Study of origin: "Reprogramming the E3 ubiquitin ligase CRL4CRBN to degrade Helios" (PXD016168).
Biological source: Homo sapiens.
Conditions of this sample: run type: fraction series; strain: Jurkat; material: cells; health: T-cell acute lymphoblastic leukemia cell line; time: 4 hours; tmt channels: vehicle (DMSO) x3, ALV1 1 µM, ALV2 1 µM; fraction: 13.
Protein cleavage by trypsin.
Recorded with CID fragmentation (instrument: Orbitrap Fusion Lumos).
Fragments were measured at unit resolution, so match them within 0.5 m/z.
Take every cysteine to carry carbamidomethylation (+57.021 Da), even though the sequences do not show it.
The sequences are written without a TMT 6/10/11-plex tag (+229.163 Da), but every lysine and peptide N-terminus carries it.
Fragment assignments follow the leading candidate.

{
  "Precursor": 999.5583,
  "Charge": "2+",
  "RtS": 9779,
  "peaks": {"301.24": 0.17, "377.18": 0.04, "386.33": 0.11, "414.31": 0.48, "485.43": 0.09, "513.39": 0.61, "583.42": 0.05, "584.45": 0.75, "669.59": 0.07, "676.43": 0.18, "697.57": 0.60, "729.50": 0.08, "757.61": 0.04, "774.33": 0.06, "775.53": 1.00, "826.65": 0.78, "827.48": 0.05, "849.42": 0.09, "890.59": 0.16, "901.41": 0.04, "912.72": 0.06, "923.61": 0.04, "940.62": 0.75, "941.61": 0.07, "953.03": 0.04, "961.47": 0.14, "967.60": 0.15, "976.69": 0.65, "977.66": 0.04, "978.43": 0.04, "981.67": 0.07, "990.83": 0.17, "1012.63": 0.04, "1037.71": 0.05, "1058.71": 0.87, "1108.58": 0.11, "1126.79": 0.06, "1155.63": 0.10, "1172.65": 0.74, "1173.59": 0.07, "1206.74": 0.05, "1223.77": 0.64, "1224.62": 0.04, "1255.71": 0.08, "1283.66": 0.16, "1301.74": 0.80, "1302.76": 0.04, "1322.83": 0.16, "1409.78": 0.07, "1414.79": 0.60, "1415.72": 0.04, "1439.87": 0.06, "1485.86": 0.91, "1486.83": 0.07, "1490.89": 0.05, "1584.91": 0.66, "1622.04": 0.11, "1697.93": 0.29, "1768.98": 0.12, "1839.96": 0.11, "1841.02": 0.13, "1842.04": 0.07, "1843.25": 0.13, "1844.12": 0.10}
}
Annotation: y_7 775.53 | y_14 1485.86 | y_10 1058.71 | y_12 1301.74 | b_6 826.65 | b_4 584.45 | b_7 940.62 | y_11 1172.65 | y_15 1584.91 | b_10 1223.77 | b_3 513.39 | b_5 697.57 | y_13 1414.79 | b_2 414.31 | y_16 1697.93 | y_6 676.43 | b_1 301.24 | parent-18^2+ 990.83 | b_11 1322.83 | y_12-18 1283.66 | y_8 890.59 | y_9 961.47 | b_9 1108.58 | a_2 386.33 | b_14 1622.04 | y_11-17 1155.63 | y_16^2+ 849.42 | a_3 485.43 | y_14 isotope 1486.83 | b_12 1409.78 | b_7 isotope 941.61 | y_11 isotope 1173.59 | a_5 669.59 | a_7 912.72 | b_13-18 1490.89 | b_8 1037.71 | b_6 isotope 827.48 | b_10-17 1206.74 | b_10 isotope 1224.62 | y_3 377.18 | y_12 isotope 1302.76 | b_7-17 923.61 | y_13 isotope 1415.72 | y_7-18 757.61
Candidate: AIVAIENPADVSVISS(fo)R
Assignment confidence: tentative, 45%
Other contenders: AIVAIENPADVSVIS(fo)SR (tentative, 45%)
Positional isomers that this scan does not fully resolve.
Neutral mass: 1997.102 Da